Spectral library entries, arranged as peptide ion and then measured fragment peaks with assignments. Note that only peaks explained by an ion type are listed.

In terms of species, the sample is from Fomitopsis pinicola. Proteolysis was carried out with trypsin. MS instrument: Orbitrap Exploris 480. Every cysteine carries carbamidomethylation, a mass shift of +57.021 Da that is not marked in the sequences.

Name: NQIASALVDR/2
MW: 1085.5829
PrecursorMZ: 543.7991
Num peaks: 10
175.119 379 y1
215.115 101 a2
226.082 436 b2-NH3
243.109 728 b2
356.192 138 b3
502.299 111 y4
573.336 167 y5
660.368 509 y6
731.407 999 y7
844.495 776 y8
Reliability: 99%